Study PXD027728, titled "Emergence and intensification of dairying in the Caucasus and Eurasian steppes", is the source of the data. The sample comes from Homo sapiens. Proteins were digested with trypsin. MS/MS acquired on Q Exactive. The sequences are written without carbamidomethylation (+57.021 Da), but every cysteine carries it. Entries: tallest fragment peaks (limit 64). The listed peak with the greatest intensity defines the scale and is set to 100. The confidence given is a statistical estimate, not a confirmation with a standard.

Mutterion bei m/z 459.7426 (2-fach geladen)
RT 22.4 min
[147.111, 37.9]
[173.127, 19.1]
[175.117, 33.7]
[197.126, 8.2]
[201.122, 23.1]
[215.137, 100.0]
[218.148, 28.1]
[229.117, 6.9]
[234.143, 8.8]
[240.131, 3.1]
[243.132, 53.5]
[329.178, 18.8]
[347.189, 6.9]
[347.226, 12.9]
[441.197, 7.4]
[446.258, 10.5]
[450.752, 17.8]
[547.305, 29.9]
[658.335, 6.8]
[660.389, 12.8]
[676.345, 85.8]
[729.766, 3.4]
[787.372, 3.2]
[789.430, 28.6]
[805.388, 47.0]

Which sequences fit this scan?
LEETVQ(+0.98)AK (confidence 98%)

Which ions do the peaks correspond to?
147.111 (y1) | 201.122 (y2-NH3) | 215.137 (a2) | 218.148 (y2) | 229.117 (internal-VQ(+0.98)) | 243.132 (b2) | 329.178 (y3-H2O) | 347.189 (y3) | 446.258 (y4) | 547.305 (y5) | 658.335 (y6-H2O) | 676.345 (y6) | 787.372 (y7-H2O) | 805.388 (y7)

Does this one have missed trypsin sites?
None present.

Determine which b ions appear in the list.
b2.

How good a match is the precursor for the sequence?
With a calculated m/z of 459.7426, the error comes to +0.1 ppm.

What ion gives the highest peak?
The signal at m/z 215.137 is annotated a2: the first 2 residues (LE), charge 1+, minus CO.